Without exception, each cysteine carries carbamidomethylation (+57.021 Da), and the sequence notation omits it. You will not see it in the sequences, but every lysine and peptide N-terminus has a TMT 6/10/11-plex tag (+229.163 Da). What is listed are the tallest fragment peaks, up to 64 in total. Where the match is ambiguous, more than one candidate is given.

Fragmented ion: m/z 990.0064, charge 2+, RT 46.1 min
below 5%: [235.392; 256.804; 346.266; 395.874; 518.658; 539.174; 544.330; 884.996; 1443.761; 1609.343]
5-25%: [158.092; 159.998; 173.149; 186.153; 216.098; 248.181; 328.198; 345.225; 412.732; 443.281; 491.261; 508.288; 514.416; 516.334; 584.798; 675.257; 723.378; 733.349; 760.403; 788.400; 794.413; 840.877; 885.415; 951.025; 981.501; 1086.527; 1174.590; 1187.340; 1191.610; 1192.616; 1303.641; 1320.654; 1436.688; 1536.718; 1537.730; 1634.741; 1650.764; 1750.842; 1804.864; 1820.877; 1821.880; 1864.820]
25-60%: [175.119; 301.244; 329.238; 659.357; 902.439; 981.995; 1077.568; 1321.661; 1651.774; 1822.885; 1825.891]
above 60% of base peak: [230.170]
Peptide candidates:
  VNTDENPSVASQYGIR	almost certain
Elemental formula: C81[13C]4H136N23[15N]O30; Error: +1.2 ppm; Bond coverage: 12 of 15; Taxon: Synechococcus elongatus; Order not shown by the fragments: P7-S8, S11-Q12, G14-I15
Peak identities:
y1-NH3	158.09
y1	175.12
internal-NT	216.10
cleaved tag	230.17
a1	301.24
y3-NH3	328.20
b1	329.24
y3	345.23
b2	443.28
y4-NH3	491.26
y4	508.29
a3	516.33
b3	544.33
b4	659.36
y6	723.38
a5	760.40
b5	788.40
y7	794.41
b6-NH3	885.42
b6	902.44
precursor-NH3++	981.50
y10	1077.57
b8	1086.53
y11-NH3	1174.59
y11	1191.61
y11 13C	1192.62
y12	1320.65
y14	1536.72
y14 13C	1537.73
y15	1650.76

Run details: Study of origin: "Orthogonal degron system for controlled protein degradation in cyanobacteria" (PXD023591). The origin of the sample is Synechococcus elongatus PCC 7942 = FACHB-805. Recorded for this sample: strain: PCC 7942; method: TMT labelling, nanoLC-MS/MS Q Exactive HF-X, HCD DDA; mixed conditions: uninduced, 2 h induced, 4 h induced degron system (3 replicates each). The peptides come from proteins digested with trypsin.